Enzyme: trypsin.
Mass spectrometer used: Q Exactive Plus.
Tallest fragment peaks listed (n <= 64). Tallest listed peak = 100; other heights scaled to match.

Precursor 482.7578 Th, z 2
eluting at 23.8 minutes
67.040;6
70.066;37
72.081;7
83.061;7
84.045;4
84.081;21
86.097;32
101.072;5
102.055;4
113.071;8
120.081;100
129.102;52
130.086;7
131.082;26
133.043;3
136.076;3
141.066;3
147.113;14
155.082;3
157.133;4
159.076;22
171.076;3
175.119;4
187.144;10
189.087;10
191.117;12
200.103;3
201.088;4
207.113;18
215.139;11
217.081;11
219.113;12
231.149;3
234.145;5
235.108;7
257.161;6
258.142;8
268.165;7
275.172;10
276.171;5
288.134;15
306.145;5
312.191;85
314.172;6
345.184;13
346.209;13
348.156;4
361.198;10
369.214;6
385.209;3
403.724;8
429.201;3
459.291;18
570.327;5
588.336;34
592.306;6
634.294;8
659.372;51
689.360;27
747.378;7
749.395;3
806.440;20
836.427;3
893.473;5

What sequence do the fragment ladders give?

Charge 2+ and m/z 482.7578 put the neutral mass of the precursor at 963.501 Da.

With water plus a proton (19.018) as the starting point, the y ladder from the C-terminus reads:
y1 147.113: +128.095 = K
y2 275.172: +128.059 = Q
y3 346.209: +71.037 = A
y4 459.291: +113.082 = L/I
y5 588.336: +129.045 = E
y6 659.372: +71.036 = A
y7 806.440: +147.068 = F
y8 893.473: +87.033 = S
Intact peptide (MH+) less the final y ion: 71.04 = A

b series from the N-terminal end, starting value H+ (1.007):
b2 159.076: +158.069 = a gap that could be A + S, or G + T
b3 306.145: +147.069 = F

The match is the peptide ASFAELAQK. Its calculated mass is 963.503 Da. These steps cannot tell L from I.

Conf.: 99%
Peak annotations:
imm E-H2O	84.045
imm K-NH3	84.081
imm L/I	86.097
imm Q	101.072
imm E	102.055
imm F	120.081
y1-H2O	129.102
y1-NH3	130.086
a2	131.082
b2-H2O	141.066
y1	147.113
b2	159.076
int. FA-CO	191.117
int. AQ	200.103
int. AE	201.088
int. SF-CO	207.113
int. FA	219.113
int. SF	235.108
y2-H2O	257.161
y2-NH3	258.142
y2	275.172
b3-H2O	288.134
b3	306.145
int. AEL	314.172
y3	346.209
int. FAE	348.156
int. AELA	385.209
y7++	403.724
y4	459.291
y5-H2O	570.327
y5	588.336
y6	659.372
y7	806.440
y8	893.473